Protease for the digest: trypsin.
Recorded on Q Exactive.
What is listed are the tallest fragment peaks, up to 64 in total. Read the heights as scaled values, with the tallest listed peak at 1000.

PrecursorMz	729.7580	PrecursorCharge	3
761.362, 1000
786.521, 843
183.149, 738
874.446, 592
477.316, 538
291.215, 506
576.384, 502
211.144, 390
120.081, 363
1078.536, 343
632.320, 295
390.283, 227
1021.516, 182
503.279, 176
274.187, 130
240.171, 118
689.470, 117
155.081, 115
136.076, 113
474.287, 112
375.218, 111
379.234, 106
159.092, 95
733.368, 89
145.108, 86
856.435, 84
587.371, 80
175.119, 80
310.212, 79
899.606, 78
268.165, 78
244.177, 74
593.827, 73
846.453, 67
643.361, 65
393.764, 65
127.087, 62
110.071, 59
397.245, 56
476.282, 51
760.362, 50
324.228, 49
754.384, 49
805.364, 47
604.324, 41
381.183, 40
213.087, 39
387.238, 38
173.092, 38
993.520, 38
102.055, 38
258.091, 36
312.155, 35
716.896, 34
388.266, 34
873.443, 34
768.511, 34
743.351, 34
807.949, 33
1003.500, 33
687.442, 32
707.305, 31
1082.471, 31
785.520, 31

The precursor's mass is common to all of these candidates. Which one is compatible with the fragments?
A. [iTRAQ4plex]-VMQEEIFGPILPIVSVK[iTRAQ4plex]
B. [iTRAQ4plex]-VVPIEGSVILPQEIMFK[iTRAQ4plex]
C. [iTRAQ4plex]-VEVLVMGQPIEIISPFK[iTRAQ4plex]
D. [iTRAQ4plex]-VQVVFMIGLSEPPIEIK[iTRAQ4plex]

The peptide is [iTRAQ4plex]-VMQEEIFGPILPIVSVK[iTRAQ4plex] (A). Matches among the b and y ions: 16 for A, 2 for B, 2 for C and 2 for D.

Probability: 99%
Explained peaks:
102.055: E immonium
120.081: F immonium
127.087: internal GP-CO
145.108: tag ion
155.081: internal GP
183.149: internal PI-CO
211.144: internal PI
244.177: b1
268.165: internal GPI
274.187: y1-NH3
291.215: y1
310.212: internal PIV
324.228: internal PIL
375.218: b2
390.283: y2
393.764: y6 2+
397.245: internal PIVS
477.316: y3
503.279: b3
576.384: y4
604.324: a4
632.320: b4
689.470: y5
733.368: a5
743.351: b5-H2O
761.362: b5
768.511: y6-H2O
786.521: y6
846.453: a6
856.435: b6-H2O
874.446: b6
899.606: y7
993.520: a7
1003.500: b7-H2O
1021.516: b7
1078.536: b8